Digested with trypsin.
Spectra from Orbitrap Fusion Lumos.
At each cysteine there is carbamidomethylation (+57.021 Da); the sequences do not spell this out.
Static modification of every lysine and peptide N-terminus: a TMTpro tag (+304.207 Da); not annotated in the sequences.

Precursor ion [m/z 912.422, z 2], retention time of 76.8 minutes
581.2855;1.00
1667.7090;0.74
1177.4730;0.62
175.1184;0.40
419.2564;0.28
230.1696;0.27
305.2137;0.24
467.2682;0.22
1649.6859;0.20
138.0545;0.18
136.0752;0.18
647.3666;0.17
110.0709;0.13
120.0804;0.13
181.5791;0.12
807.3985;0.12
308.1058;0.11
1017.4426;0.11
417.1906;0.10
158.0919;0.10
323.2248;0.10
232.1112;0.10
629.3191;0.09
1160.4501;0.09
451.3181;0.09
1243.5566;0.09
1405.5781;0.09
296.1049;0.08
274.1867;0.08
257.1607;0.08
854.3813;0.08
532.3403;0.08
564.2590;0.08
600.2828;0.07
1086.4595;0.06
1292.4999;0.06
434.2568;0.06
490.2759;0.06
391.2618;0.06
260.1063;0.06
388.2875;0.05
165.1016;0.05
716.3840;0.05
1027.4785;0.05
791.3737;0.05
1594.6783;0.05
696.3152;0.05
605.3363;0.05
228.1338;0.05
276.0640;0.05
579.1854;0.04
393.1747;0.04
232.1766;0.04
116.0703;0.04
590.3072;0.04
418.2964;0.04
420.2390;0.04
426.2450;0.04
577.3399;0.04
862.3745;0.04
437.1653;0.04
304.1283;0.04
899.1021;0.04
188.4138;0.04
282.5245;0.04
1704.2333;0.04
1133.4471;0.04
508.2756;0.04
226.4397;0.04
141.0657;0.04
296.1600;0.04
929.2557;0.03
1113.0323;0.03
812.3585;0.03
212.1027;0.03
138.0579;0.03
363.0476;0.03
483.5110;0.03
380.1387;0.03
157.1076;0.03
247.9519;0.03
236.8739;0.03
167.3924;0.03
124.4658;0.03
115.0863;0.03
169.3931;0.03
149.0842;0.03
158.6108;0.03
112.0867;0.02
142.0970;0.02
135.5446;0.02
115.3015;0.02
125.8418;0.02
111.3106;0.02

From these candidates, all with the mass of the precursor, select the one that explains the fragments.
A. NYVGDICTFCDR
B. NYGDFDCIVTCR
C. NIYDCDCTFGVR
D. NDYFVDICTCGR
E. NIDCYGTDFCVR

Chosen: E (NIDCYGTDFCVR). b and y ions with a match: 3 for A, 3 for B, 7 for C, 4 for D and 15 for E.

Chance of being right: 0.99
Annotated peaks: 112.0867 [imm(R-NH3)], 120.0804 [imm(F)], 136.0752 [imm(Y)], 157.1076 [y1-H2O], 158.0919 [y1-NH3], 175.1184 [y1], 232.1112 [int(CV-CO)], 257.1607 [y2-NH3], 260.1063 [int(CV)], 274.1867 [y2], 276.0640 [int(DC)], 305.2137 [cleaved tag], 308.1058 [int(FC)], 391.2618 [a1], 417.1906 [y3-NH3], 419.2564 [b1], 437.1653 [int(YGTD)], 532.3403 [b2], 564.2590 [y4-NH3], 581.2855 [y4], 647.3666 [b3], 696.3152 [y5], 807.3985 [b4], 854.3813 [y7], 1017.4426 [y8], 1027.4785 [b6], 1160.4501 [y9-NH3], 1177.4730 [y9], 1243.5566 [b8], 1292.4999 [y10], 1405.5781 [y11]